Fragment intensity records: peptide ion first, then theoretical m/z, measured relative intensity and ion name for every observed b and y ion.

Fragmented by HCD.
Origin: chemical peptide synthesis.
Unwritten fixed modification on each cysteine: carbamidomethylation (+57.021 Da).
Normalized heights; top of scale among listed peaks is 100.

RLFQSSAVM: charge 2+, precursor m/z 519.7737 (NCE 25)
150.058   43 <y1>, 249.127   19 <y2>, 316.679   1 <b5++>,
360.195   3 <b6++>, 395.714   6 <b7++>, 417.261   1 <b3>,
445.248   4 <b8++>, 545.319   4 <b4>, 632.352   3 <b5>,
719.383   9 <b6>, 790.421   100 <b7>, 889.489   62 <b8>

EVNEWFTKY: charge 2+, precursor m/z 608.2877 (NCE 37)
182.081   33 <y1>, 229.118   20 <b2>, 310.176   100 <y2>,
343.161   13 <b3>, 411.224   57 <y3>, 472.204   8 <b4>,
558.292   43 <y4>, 658.283   3 <b5>, 744.372   28 <y5>,
873.414   7 <y6>, 987.457   17 <y7>

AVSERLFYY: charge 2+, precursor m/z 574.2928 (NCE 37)
171.113   17 <b2>, 182.081   28 <y1>, 258.145   1 <b3>,
345.145   14 <y2>, 543.289   20 <b5>, 656.373   15 <b6>,
761.398   8 <y5>, 803.441   27 <b7>, 890.441   5 <y6>,
966.504   7 <b8>, 977.473   100 <y7>, 1076.541   3 <y8>

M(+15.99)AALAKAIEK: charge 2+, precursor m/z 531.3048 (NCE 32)
147.113   47 <y1>, 219.080   100 <b2>, 276.155   20 <y2>,
290.117   61 <b3>, 330.208   3 <y6++>, 337.189   3 <b7++>,
386.750   7 <y7++>, 389.239   12 <y3>, 403.201   14 <b4>,
422.269   24 <y8++>, 457.787   11 <y9++>, 460.277   37 <y4>,
474.238   13 <b5>, 588.372   30 <y5>, 602.333   11 <b6>,
659.409   74 <y6>, 673.370   16 <b7>, 772.493   78 <y7>,
786.454   13 <b8>, 843.530   83 <y8>, 914.567   23 <y9>

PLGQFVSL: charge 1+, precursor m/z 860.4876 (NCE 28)
211.144   13 <b2>, 219.134   4 <y2>, 268.166   15 <b3>,
396.224   80 <b4>, 465.271   3 <y4>, 543.293   87 <b5>,
642.361   100 <b6>, 650.351   5 <y6>, 729.393   27 <b7>